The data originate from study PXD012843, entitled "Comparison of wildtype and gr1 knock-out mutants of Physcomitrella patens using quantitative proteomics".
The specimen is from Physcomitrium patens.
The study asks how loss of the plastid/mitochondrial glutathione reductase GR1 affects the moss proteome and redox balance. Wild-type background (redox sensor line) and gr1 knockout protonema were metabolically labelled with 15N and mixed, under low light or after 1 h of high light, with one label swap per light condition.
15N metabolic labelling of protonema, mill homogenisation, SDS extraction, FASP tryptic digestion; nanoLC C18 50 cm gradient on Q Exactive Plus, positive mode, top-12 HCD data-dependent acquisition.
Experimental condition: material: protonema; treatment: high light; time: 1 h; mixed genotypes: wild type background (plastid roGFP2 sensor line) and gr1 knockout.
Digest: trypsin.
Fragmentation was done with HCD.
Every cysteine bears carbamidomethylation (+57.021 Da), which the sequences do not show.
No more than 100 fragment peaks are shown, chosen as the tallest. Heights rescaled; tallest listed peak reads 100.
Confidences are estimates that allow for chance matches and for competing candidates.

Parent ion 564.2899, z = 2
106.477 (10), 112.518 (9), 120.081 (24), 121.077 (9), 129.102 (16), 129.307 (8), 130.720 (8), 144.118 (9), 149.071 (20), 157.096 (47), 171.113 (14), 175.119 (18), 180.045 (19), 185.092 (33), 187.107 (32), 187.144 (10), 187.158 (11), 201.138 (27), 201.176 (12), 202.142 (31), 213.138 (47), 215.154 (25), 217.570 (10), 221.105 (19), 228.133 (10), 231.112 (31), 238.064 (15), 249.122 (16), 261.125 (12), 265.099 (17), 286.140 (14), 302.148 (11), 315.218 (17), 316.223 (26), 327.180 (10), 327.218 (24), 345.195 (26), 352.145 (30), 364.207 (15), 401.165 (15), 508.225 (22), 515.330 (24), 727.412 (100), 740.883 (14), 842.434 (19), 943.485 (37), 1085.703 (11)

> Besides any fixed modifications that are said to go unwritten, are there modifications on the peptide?
Negative.

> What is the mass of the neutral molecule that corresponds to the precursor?
1126.565 Da, where the mass equals 2 times (m/z − 1.00728).

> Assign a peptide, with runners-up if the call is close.
1) SPTDPDNLIR 99%

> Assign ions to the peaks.
175.119 y1; 515.330 y4; 727.412 y6; 364.207 y6 2+; 842.434 y7; 943.485 y8; 185.092 b2; 286.140 b3; 401.165 b4; 157.096 a2